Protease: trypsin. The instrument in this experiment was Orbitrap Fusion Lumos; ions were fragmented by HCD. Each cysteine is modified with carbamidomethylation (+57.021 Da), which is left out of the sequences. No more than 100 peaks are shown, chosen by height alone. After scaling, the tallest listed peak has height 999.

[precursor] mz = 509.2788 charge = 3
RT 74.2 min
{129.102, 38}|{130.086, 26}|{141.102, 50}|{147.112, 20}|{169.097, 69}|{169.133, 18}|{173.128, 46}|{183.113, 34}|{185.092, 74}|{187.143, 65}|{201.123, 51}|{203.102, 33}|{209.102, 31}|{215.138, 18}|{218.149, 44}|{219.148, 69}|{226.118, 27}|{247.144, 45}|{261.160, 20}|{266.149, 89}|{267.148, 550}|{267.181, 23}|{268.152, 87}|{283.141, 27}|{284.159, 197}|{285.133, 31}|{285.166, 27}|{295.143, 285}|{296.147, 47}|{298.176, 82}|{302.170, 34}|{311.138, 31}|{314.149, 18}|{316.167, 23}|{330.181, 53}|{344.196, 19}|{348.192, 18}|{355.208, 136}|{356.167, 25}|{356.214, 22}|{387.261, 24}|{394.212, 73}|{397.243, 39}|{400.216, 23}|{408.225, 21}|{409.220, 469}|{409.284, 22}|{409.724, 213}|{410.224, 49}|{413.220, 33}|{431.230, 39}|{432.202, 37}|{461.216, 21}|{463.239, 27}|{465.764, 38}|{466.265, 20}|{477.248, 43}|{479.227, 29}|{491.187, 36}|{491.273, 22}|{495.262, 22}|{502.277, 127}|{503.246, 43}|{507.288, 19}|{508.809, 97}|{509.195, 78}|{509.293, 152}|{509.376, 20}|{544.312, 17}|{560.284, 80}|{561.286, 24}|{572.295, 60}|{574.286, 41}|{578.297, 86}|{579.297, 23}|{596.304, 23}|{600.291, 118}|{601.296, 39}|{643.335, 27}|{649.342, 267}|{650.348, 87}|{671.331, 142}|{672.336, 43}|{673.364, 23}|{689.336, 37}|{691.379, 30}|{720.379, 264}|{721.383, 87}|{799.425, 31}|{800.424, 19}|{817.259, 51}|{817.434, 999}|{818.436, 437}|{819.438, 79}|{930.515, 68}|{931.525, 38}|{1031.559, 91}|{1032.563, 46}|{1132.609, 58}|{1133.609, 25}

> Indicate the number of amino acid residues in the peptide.
Peptide length = 13 residues.

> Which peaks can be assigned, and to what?
129.102 -> y_1-H2O, 130.086 -> y_1-NH3, 141.102 -> int(PA-CO), 147.112 -> y_1, 169.097 -> int(PA), 185.092 -> int(TT-H2O), 187.143 -> int(TL-CO), 201.123 -> y_2-NH3, 203.102 -> int(TT), 209.102 -> int(HA), 215.138 -> int(TL), 218.149 -> y_2, 219.148 -> int(FV-CO), 247.144 -> int(FV), 267.148 -> a_2, 268.152 -> a_2 13C, 284.159 -> int(VTT-H2O), 285.133 -> int(FH), 295.143 -> b_2, 296.147 -> b_2 13C, 302.170 -> int(VTT), 316.167 -> int(PAF), 330.181 -> int(FVT-H2O), 348.192 -> int(FVT), 355.208 -> y_3, 356.214 -> y_3 13C, 394.212 -> b_3, 409.220 -> y_7++, 409.724 -> y_7++ 13C, 410.224 -> y_7++ 13C2, 432.202 -> int(FFH), 465.764 -> y_8++, 466.265 -> y_8++ 13C, 477.248 -> b_4-H2O, 495.262 -> b_4, 502.277 -> y_4, 578.297 -> b_5-H2O, 579.297 -> b_5-H2O 13C, 596.304 -> b_5, 600.291 -> int(PAFFH), 601.296 -> int(PAFFH) 13C, 649.342 -> y_5, 650.348 -> y_5 13C, 671.331 -> int(PAFFHA), 672.336 -> int(PAFFHA) 13C, 691.379 -> b_6-H2O, 720.379 -> y_6, 721.383 -> y_6 13C, 817.434 -> y_7, 818.436 -> y_7 13C, 819.438 -> y_7 13C2, 930.515 -> y_8, 931.525 -> y_8 13C, 1031.559 -> y_9, 1032.563 -> y_9 13C, 1132.609 -> y_10, 1133.609 -> y_10 13C

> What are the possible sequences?
* FFVTTLPAFFHAK	confident